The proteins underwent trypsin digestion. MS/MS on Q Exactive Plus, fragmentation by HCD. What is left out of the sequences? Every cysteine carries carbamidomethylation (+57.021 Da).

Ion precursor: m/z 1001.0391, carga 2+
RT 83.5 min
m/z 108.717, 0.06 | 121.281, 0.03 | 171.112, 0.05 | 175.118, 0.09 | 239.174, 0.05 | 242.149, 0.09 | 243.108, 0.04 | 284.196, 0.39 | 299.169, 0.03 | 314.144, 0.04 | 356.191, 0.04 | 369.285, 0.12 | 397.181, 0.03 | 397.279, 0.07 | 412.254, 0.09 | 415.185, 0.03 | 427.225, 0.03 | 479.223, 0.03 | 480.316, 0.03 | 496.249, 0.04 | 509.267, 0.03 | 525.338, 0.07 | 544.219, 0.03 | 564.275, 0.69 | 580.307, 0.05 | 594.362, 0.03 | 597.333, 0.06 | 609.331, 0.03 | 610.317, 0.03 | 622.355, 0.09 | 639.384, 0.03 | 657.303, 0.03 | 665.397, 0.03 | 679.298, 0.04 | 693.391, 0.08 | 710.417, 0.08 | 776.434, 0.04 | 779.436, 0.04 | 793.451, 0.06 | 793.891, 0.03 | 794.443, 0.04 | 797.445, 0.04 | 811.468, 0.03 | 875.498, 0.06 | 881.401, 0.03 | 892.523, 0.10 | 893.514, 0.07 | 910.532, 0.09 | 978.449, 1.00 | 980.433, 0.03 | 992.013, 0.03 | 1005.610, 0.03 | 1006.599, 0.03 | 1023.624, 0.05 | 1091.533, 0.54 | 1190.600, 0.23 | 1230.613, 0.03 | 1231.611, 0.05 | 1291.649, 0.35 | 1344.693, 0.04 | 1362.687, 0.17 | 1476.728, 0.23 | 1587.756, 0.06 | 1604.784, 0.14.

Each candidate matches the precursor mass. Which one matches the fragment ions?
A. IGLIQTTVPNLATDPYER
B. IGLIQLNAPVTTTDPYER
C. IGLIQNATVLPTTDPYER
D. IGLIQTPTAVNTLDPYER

C
Matching b and y ions: 9 for A, 10 for B, 20 for C and 9 for D.

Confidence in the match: 99%
Peak labels:
b2+	171.112
y1+	175.118
int(IQ)	242.149
int(QN)	243.108
b3+	284.196
int(QNA)	314.144
int(IQN)	356.191
a4+	369.285
b4+	397.279
int(GLIQ)	412.254
int(IQNA)	427.225
b5+	525.338
y4+	564.275
b6-NH3+	622.355
b6+	639.384
y5+	679.298
b7-NH3+	693.391
b7+	710.417
b8-H2O+	793.451
y14-H2O++	793.891
b8-NH3+	794.443
b8+	811.468
y7+	881.401
b9-H2O+	892.523
b9-NH3+	893.514
b9+	910.532
y8+	978.449
b10-H2O+	1005.610
b10+	1023.624
y9+	1091.533
y10+	1190.600
y11+	1291.649
y12+	1362.687
y13+	1476.728
y14-NH3+	1587.756
y14+	1604.784